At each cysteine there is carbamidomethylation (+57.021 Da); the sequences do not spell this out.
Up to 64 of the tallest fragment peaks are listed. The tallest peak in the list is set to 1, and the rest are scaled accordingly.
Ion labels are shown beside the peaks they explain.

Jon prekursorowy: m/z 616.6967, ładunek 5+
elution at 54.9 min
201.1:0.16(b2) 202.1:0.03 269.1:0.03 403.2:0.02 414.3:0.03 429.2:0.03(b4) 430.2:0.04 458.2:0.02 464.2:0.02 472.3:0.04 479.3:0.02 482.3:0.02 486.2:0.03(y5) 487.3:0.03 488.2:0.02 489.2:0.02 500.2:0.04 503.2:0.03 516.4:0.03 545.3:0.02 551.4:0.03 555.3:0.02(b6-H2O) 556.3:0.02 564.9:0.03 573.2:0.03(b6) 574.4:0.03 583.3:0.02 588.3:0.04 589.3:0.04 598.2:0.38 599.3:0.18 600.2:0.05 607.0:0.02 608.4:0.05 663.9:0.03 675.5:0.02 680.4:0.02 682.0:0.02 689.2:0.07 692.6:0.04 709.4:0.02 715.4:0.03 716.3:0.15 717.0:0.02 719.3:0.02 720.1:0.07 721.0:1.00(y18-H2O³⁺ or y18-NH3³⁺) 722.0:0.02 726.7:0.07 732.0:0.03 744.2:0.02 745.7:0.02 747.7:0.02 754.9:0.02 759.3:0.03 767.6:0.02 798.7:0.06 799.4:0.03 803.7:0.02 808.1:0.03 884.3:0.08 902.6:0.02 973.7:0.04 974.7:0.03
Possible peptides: {"TVLDSGISELMTHM(ox)WFVMHQPHAGNPK": "about even", "TVLDSGISELM(ox)THMWFVMHQPHAGNPK": "less likely", "TVLDSGISELMTHMWFVM(ox)HQPHAGNPK": "less likely"}
Protein match: Alpha-crystallin A chain (Cryaa, P24623) | Species: Rattus norvegicus

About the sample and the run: The sample analysed here came from Rattus norvegicus. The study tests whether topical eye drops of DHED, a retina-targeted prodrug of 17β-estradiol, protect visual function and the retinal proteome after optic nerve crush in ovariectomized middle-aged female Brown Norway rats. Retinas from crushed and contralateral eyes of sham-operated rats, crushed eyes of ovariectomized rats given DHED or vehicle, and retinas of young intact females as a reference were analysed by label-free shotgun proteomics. Recorded for this sample: strain: Brown Norway; material: retina. Protease: trypsin. Instrument of acquisition: LTQ Orbitrap Velos. Fragment m/z values are accurate only to about 0.5.